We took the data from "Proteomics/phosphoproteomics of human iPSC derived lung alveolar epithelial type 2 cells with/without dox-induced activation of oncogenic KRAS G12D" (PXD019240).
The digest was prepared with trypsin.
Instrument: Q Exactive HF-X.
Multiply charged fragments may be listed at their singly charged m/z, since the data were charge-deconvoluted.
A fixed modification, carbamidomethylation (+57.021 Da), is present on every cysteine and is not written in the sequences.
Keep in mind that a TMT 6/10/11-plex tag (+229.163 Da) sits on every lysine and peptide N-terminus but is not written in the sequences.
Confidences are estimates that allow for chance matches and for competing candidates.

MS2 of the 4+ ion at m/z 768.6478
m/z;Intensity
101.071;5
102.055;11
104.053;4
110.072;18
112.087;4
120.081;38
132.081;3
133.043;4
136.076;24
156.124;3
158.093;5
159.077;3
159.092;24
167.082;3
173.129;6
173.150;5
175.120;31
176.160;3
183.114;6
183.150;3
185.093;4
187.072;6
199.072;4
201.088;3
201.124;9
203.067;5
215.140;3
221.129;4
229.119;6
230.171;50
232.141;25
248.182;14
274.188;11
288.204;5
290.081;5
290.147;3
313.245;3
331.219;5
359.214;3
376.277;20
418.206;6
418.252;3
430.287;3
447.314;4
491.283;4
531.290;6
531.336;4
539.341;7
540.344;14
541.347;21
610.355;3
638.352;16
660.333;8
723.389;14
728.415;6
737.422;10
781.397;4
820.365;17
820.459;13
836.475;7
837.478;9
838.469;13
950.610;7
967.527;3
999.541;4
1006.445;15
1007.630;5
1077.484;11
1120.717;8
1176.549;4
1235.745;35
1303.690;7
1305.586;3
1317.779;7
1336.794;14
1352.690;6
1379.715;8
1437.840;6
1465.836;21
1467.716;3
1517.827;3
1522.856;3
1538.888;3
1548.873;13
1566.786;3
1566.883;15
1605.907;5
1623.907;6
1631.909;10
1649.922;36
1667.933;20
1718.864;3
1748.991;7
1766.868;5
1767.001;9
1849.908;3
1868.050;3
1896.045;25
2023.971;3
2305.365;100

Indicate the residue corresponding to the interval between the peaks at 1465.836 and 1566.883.
The step is 101.047; threonine (T) has residue mass 101.048 and matches it.

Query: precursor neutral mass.
Evaluating 4 × (m/z − 1.00728) gives 3070.562 Da.

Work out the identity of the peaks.
m/z 175.120: y1
m/z 290.147: y2
m/z 418.206: y3
m/z 531.290: y4
m/z 660.333: y5
m/z 820.365: y6
m/z 1006.445: y7
m/z 1077.484: y8
m/z 1176.549: y9
m/z 1305.586: y10
m/z 331.219: b1
m/z 430.287: b2
m/z 950.610: b4
m/z 1007.630: b5
m/z 1120.717: b6
m/z 1235.745: b7
m/z 1336.794: b8
m/z 1465.836: b9
m/z 1566.883: b10
m/z 1667.933: b11
m/z 1767.001: b12
m/z 1896.045: b13
m/z 158.093: y1-NH3
m/z 1548.873: b10-H2O
m/z 1649.922: b11-H2O
m/z 1748.991: b12-H2O
m/z 1437.840: a9
m/z 1538.888: a10
m/z 1868.050: a13
m/z 101.071: Q immonium
m/z 102.055: E immonium
m/z 112.087: R-NH3 immonium
m/z 133.043: C(cam) immonium
m/z 136.076: Y immonium
m/z 159.092: W immonium
m/z 230.171: cleaved tag

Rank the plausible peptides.
1. TVYKGLDTETTVEVAWCELQDR: very high, 99%

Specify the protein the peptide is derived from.
Serine/threonine-protein kinase WNK1 (WNK1, Q9H4A3), residues 234 to 255.